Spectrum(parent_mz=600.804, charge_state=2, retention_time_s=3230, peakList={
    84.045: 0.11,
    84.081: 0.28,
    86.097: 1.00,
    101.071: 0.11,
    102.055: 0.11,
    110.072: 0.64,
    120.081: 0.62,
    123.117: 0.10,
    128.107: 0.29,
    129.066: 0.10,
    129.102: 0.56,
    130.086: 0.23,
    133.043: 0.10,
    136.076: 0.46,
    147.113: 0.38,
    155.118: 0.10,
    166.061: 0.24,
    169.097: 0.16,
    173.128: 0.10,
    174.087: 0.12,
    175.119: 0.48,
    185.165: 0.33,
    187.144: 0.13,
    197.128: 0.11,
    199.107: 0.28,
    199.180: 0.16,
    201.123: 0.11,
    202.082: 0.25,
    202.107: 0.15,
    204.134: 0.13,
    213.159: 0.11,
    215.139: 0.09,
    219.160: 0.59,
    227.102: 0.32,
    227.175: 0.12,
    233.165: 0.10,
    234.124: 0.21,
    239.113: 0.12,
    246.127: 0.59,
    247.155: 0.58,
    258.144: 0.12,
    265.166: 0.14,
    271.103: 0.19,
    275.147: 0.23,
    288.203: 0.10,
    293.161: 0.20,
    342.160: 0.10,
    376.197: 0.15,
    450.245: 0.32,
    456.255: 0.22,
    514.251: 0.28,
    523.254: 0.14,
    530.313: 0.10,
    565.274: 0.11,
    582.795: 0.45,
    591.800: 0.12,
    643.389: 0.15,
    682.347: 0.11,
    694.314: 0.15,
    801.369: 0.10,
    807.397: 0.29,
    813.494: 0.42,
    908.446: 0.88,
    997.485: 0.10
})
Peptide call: [+42.0106]-IHTLEDFQR
Confidence: more likely than not
Measured neutral mass: 1199.593 Da
Fragment matches: {"y1": 175.119, "y3": 450.245, "y4": 565.274, "y5": 694.314, "y6": 807.397, "y7": 908.446, "y8^2+": 523.254, "b2": 293.161, "y8-H2O^2+": 514.251, "b2-H2O": 275.147, "b3-H2O": 376.197, "a1": 128.107, "a2": 265.166, "prec-H2O^2+": 591.800, "E-H2O immonium": 84.045, "L/I immonium": 86.097, "Q immonium": 101.071, "E immonium": 102.055, "H immonium": 110.072, "F immonium": 120.081}

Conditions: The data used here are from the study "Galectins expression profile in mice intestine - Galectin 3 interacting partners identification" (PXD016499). The sample was prepared from Mus musculus. Jejunum enterocyte lysates (Triton X-100/NP40); lactose-agarose pull-down with on-bead trypsin/LysC digestion, or Gal3-His Ni-NTA pull-down, SDS-PAGE band, in-gel digestion, StageTip desalting; nanoLC-MS/MS on Q Exactive HF-X or Orbitrap Fusion. Sample conditions: strain: C57BL/6; material: jejunum enterocytes. Cleavage enzyme: trypsin. The technique used to fragment the peptides was HCD.